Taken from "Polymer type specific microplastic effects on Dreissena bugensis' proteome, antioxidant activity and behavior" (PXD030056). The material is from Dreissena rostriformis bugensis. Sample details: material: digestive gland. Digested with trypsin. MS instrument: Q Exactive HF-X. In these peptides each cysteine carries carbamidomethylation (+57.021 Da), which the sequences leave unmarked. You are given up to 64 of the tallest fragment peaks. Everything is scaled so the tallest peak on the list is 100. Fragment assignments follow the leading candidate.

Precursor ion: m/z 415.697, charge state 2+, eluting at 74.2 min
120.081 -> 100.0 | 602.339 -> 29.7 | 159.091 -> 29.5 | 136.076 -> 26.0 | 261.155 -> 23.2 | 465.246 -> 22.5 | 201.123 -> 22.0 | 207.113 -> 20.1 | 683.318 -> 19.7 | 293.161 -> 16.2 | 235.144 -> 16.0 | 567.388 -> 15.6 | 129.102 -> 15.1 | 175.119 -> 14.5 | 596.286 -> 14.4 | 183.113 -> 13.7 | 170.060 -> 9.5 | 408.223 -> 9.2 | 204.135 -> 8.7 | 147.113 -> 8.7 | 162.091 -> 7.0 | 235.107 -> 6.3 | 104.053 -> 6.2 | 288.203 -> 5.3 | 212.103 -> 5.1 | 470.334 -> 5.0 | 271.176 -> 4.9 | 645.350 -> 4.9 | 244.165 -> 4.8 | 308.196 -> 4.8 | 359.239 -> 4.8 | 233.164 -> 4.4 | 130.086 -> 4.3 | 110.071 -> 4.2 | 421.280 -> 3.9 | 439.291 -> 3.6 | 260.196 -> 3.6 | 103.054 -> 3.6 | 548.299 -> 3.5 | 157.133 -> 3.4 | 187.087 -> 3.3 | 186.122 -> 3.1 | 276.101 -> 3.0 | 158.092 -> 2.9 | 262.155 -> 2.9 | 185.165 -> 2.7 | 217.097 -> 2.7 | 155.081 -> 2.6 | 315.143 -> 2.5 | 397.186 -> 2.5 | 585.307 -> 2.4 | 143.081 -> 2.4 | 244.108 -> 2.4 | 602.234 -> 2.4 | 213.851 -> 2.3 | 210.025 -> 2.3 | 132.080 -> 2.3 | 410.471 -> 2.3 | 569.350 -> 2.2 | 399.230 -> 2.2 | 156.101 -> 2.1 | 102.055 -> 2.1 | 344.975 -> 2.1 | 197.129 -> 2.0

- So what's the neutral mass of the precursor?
  829.379 Da [(m/z − 1.00728) × 2].

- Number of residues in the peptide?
  Residue count: 8.

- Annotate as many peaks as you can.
  120.081 -> immonium F, 261.155 -> y3, 465.246 -> y5, 207.113 -> a2, 683.318 -> y7, 129.102 -> y1-H2O, 596.286 -> y6, 408.223 -> y4, 204.135 -> y2, 147.113 -> y1, 235.107 -> b2, 104.053 -> immonium M, 130.086 -> y1-NH3, 186.122 -> y2-H2O, 276.101 -> internal-SMG, 217.097 -> b2-H2O

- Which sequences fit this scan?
  FSMGFGGK (confidence 0.99)

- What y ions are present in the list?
  y1, y2, y3, y4, y5, y6 and y7.